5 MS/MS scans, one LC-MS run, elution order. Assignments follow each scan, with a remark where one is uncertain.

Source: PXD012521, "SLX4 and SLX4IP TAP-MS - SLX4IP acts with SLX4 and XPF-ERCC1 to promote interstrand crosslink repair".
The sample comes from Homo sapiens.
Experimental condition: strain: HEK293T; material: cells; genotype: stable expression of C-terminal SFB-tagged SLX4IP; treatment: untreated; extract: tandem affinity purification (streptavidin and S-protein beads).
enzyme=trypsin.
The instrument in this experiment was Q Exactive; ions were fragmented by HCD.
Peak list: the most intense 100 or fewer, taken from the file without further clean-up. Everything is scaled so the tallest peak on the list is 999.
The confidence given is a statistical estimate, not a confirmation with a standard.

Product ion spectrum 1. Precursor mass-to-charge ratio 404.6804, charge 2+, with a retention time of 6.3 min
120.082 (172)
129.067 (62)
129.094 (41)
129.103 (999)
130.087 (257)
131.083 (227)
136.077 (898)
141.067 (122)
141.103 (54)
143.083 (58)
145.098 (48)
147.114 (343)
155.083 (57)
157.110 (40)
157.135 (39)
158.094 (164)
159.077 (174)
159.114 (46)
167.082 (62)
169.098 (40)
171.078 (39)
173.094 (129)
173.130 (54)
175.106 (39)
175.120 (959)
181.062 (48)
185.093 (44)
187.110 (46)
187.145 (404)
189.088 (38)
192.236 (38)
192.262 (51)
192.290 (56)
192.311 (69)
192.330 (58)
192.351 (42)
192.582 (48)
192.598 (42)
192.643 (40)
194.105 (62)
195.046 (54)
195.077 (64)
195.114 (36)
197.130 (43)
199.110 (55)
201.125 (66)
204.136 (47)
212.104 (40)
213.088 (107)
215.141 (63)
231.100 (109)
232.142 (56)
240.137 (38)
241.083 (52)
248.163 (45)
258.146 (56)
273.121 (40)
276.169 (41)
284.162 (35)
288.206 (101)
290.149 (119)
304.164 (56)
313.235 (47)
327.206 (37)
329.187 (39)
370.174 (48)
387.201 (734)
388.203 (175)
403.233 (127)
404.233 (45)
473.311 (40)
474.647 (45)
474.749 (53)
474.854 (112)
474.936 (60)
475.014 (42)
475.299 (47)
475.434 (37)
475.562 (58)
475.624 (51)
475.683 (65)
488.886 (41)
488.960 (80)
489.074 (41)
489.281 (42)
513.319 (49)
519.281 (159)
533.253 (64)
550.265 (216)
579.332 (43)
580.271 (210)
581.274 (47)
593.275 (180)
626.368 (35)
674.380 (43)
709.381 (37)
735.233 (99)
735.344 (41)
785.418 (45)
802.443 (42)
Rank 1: unassigned

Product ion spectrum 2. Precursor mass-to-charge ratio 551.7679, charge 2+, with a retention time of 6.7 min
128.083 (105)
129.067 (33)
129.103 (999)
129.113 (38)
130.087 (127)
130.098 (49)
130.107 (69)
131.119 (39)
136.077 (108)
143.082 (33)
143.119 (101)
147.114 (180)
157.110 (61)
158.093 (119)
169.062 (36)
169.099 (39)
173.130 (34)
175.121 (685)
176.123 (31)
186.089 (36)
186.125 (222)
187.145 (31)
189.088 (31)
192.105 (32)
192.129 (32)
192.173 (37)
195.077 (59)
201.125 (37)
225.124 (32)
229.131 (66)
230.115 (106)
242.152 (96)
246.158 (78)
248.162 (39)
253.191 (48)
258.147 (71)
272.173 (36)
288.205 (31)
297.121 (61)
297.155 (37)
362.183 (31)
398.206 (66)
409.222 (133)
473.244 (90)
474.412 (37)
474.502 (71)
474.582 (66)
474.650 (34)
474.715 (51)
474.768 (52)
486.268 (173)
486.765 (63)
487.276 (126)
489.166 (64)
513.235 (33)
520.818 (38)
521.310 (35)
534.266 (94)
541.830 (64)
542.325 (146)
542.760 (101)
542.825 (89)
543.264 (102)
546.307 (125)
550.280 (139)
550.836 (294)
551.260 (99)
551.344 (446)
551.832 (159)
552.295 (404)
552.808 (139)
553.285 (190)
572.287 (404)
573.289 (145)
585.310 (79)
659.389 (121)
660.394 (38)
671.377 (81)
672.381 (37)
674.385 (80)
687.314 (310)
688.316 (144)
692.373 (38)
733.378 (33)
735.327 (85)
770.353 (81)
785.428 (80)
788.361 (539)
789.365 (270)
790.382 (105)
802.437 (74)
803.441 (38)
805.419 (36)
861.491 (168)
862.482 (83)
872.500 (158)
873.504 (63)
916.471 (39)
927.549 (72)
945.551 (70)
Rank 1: EGKTDYYAR, very strong
Modifications: none
Formula: C48H71N13O17
Precursor mass error: +11.0 ppm
Order not shown by the fragments: E1-K3
Explained peaks: [(175.121, "y(1)"), (788.361, "y(6)"), (572.287, "y(4)"), (687.314, "y(5)"), (789.365, "y(6) isotope"), (573.289, "y(4) isotope"), (688.316, "y(5) isotope"), (409.222, "y(3)"), (158.093, "y(1)-NH3"), (136.077, "imm Y"), (543.264, "precursor-H2O++ isotope"), (542.760, "precursor-H2O++"), (770.353, "y(6)-H2O"), (246.158, "y(2)"), (229.131, "y(2)-NH3"), (398.206, "b(4)-H2O"), (157.110, "y(1)-H2O"), (129.113, "imm R"), (297.155, "b(3)-H2O"), (169.062, "b(2)-H2O"), (513.235, "b(5)-H2O"), (176.123, "y(1) isotope")]

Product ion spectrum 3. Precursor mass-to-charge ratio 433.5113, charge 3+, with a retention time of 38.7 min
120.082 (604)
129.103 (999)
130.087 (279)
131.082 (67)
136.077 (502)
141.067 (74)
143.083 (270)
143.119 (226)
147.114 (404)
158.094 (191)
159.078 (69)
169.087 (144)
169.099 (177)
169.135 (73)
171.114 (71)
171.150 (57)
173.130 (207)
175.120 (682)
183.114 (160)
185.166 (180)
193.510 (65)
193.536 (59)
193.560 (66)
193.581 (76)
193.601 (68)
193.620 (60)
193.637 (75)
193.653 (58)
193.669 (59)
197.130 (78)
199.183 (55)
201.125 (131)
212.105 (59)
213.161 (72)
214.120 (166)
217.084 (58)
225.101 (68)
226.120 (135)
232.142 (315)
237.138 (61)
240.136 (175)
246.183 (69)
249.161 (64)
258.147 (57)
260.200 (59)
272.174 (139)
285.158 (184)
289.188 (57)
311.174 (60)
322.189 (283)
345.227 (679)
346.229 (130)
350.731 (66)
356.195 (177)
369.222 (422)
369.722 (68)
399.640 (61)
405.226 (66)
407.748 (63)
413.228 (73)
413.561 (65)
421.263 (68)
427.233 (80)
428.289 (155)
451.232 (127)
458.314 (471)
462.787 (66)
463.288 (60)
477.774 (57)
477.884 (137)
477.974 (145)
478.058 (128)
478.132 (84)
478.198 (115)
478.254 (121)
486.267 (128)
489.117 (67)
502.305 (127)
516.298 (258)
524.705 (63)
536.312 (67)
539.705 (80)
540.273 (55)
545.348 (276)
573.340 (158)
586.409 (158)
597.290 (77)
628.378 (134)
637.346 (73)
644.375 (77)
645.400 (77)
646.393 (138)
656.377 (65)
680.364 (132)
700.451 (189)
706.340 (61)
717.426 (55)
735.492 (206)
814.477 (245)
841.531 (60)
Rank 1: unidentified

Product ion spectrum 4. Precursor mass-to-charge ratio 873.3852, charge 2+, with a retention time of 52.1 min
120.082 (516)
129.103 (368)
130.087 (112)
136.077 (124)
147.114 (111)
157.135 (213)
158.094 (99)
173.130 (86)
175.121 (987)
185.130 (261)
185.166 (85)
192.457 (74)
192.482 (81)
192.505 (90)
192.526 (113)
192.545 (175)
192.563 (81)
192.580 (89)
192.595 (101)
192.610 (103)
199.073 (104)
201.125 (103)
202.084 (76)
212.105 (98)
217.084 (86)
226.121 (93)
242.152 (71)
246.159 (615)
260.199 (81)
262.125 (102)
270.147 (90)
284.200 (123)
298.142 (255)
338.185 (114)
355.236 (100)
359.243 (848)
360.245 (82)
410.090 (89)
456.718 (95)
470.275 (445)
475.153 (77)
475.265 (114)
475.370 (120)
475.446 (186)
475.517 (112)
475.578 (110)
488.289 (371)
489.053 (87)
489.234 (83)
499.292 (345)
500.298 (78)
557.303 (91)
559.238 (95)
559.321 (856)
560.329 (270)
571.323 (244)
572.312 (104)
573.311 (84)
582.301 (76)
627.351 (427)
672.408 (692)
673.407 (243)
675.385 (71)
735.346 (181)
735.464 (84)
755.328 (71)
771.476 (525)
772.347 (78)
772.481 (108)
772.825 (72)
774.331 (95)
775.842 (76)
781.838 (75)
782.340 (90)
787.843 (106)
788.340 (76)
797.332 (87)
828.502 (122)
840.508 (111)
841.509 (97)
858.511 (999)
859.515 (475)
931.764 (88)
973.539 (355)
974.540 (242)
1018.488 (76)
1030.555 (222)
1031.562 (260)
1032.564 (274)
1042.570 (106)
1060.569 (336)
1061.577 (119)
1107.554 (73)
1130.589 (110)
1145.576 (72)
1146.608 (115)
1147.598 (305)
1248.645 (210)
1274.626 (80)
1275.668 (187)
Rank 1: no confident match

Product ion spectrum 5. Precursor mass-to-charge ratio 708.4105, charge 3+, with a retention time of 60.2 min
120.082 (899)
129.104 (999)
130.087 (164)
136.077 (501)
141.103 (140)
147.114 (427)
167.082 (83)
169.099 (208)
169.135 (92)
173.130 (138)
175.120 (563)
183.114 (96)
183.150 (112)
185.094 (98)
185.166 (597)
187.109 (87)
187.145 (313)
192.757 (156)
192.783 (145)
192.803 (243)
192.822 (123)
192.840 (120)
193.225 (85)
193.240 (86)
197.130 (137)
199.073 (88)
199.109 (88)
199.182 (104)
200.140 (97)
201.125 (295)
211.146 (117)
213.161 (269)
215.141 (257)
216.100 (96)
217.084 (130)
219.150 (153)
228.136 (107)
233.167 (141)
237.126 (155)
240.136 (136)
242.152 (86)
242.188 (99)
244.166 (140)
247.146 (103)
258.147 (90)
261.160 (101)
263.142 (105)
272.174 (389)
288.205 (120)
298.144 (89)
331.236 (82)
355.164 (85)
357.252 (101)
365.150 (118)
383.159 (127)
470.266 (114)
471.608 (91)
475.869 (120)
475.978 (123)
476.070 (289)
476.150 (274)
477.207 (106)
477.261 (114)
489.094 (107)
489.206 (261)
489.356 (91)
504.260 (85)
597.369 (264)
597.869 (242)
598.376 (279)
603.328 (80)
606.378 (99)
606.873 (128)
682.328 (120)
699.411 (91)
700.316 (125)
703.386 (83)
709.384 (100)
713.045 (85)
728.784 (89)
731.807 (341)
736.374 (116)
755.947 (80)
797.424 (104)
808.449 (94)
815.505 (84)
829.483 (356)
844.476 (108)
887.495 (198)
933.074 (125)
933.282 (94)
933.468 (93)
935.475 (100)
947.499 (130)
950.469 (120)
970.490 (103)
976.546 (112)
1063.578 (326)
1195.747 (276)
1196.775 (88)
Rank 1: unassigned